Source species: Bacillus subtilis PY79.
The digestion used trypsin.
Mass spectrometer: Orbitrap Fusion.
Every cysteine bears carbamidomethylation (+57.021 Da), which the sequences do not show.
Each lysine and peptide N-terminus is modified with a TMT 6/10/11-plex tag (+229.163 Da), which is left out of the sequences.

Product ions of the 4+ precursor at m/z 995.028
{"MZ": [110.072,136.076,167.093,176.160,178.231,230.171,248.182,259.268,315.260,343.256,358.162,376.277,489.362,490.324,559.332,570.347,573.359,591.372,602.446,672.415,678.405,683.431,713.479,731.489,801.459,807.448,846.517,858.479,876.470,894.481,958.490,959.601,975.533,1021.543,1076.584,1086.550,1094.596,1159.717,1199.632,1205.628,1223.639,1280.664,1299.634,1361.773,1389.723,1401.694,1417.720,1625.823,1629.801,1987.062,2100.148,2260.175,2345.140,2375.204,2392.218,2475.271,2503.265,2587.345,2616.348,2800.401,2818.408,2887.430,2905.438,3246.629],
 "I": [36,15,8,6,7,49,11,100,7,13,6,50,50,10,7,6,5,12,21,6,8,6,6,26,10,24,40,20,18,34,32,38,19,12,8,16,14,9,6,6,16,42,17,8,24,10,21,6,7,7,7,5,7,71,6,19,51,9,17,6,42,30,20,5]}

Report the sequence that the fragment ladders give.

The precursor is at m/z 995.028, its charge is 4+, and its neutral mass is 3976.083 Da.

y ions, from the C-terminus, starting at water plus a proton (19.018):
y1 376.277: +357.259 = K(+229.16)
y2 489.362: +113.085 = L/I
y3 602.446: +113.084 = L/I
y4 731.489: +129.043 = E
y5 846.517: +115.028 = D
y6 959.601: +113.084 = L/I
y8 1159.717: +200.116 = possibly L/I + S, or T + V (order not shown)
y10 1361.773: +202.056 = possibly D + S (order not shown)
Subtracting the last y ion from MH+: 2615.32 = a gap that this step does not resolve

b-ion series, N-terminus onward, starting at 1.007 (a proton):
b1 343.256: +342.249 = L/I with the terminal +229.16
b2 490.324: +147.068 = F
b3 591.372: +101.048 = T
b4 678.405: +87.033 = S
b5 807.448: +129.043 = E
b6 894.481: +87.033 = S
b8 1094.596: +200.115 = possibly L/I + S, or T + V (order not shown)
b9 1223.639: +129.043 = E
b10 1280.664: +57.025 = G
b11 1417.720: +137.056 = H
b13 1629.801: +212.081 = possibly D + P (order not shown)
b14 1987.062: +357.261 = K(+229.16)
b15 2100.148: +113.086 = L/I
b16 2260.175: +160.027 = C(+57.02)
b17 2375.204: +115.029 = D
b18 2503.265: +128.061 = Q
b19 2616.348: +113.083 = L/I
b21 2818.408: +202.060 = possibly A + M, or D + S (order not shown)
b22 2905.438: +87.030 = S
b ion 3246.629: +341.191 = a gap that this step does not resolve

The complement of y 959.601 lies 113.06 from b 2905.438: L/I

These singly charged ions give only part of the sequence: LFTSES(200.115 Da)EGH(212.081 Da)KLCDQL(202.060 Da)SLLDELLK. L is written for L/I.

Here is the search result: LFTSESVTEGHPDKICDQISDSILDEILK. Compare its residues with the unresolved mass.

200.115 Da is VT, whose residues add up to 200.116.
212.081 Da is PD, whose residues add up to 212.080.
202.060 Da is SD, whose residues add up to 202.059.
The peptide's calculated mass is 3976.096 Da.

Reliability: secure
What each peak is:
m/z 110.072: imm(H)
m/z 230.171: whole tag
m/z 315.260: a1
m/z 343.256: b1
m/z 358.162: int(LDE)
m/z 376.277: y1
m/z 489.362: y2
m/z 490.324: b2
m/z 570.347: int(PDK)
m/z 573.359: b3-H2O
m/z 591.372: b3
m/z 602.446: y3
m/z 678.405: b4
m/z 683.431: int(PDKI)
m/z 713.479: y4-H2O
m/z 731.489: y4
m/z 807.448: b5
m/z 846.517: y5
m/z 876.470: b6-H2O
m/z 894.481: b6
m/z 958.490: int(PDKICD)
m/z 959.601: y6
m/z 975.533: b7-H2O
m/z 1076.584: b8-H2O
m/z 1094.596: b8
m/z 1159.717: y8
m/z 1205.628: b9-H2O
m/z 1223.639: b9
m/z 1280.664: b10
m/z 1361.773: y10
m/z 1389.723: a11
m/z 1417.720: b11
m/z 1629.801: b13
m/z 1987.062: b14
m/z 2100.148: b15
m/z 2260.175: b16
m/z 2375.204: b17
m/z 2475.271: a18
m/z 2503.265: b18
m/z 2616.348: b19
m/z 2800.401: b21-H2O
m/z 2818.408: b21
m/z 2887.430: b22-H2O
m/z 2905.438: b22
m/z 3246.629: b25